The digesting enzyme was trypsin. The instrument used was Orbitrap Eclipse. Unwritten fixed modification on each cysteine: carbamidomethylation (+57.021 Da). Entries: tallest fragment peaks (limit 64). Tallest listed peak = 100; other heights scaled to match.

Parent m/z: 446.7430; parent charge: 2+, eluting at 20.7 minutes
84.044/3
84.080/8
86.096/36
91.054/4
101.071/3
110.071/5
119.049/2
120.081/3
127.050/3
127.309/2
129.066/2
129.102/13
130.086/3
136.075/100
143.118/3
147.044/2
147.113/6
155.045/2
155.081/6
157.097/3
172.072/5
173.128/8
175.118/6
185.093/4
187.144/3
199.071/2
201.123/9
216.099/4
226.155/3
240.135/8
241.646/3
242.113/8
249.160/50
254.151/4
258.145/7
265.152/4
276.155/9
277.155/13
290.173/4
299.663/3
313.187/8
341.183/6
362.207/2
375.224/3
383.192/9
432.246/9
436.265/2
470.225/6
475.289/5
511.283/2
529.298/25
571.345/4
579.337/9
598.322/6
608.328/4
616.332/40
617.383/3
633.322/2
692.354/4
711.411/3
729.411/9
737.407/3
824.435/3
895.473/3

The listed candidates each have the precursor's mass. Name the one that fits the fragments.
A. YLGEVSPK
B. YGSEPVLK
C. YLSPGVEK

C
b and y ions matched: 4 for A, 2 for B and 9 for C.

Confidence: near certain, 99%
Peak assignments:
136.08 immonium Y
249.16 a2
616.33 y6
86.10 immonium L/I
529.30 y5
129.10 y1-H2O
277.16 b2
432.25 y4
276.16 y2
729.41 y7
383.19 int PGVE
201.12 int LS
173.13 int LS-CO
242.11 int SPG
84.08 immonium K-NH3
258.15 y2-H2O
147.11 y1
598.32 y6-H2O
155.08 int PG
341.18 int SPGV
265.15 y5++
185.09 int SP
254.15 int PGV
711.41 y7-H2O
130.09 y1-NH3
84.04 immonium E-H2O
375.22 y3
299.66 y6-H2O++
157.10 int GV
511.28 y5-H2O
Looks chimeric with: TNDLASGTPHVAR/3 at m/z 446.90, with y1 175.12, b2 216.10, y5 579.34, y7 737.41, y8 824.44, y9 895.47